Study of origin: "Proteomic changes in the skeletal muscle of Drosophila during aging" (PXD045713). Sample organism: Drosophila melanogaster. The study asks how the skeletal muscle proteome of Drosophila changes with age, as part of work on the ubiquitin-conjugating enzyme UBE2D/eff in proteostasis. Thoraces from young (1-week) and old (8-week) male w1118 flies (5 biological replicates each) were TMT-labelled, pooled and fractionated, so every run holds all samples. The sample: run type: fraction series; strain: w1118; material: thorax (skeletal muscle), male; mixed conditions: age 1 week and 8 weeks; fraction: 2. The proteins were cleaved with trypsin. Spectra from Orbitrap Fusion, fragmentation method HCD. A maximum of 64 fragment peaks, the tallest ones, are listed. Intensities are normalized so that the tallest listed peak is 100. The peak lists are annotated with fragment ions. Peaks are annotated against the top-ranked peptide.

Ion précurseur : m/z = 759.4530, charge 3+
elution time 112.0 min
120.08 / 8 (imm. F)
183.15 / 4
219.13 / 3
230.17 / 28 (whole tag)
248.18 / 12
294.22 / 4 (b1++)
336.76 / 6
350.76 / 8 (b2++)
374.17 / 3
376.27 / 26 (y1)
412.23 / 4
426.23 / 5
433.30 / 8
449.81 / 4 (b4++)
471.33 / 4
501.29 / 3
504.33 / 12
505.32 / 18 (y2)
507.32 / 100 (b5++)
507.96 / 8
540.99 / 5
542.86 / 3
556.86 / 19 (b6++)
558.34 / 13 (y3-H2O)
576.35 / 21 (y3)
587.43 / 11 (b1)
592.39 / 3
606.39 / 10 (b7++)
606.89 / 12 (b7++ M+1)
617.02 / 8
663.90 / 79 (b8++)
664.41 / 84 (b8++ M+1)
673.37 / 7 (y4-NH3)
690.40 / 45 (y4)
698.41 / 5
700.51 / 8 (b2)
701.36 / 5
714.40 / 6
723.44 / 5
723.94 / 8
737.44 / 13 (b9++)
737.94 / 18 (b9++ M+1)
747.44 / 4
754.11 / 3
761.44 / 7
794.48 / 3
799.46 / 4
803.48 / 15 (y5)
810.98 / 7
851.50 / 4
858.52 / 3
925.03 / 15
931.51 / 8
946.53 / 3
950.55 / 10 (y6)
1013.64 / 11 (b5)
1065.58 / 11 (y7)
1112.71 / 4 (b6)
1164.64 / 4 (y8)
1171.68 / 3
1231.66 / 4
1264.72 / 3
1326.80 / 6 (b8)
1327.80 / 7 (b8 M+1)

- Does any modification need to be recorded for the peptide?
  Yes. On the peptide: a TMT 6/10/11-plex tag on the N-terminus, a TMT 6/10/11-plex tag on K1 and a TMT 6/10/11-plex tag on K14.

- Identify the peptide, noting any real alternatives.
  [+229.1629]-K[+229.1629]LPTDVVDFINAEK[+229.1629]
Estimated confidence: 0.99

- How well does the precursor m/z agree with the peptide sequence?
  By calculation the m/z is 759.4538, which means an error of -1.1 ppm.

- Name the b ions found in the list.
  b1, b2, b4, b5, b6, b7, b8 and b9.

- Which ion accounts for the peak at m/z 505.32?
  The peak at m/z 505.32 is assigned to y2, which represents the last 2 residues (EK), charge 1+.

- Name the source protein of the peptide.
  Muscle-specific protein 300 kDa, isoform G (Msp300, M9MRJ4), residues 8022 to 8035.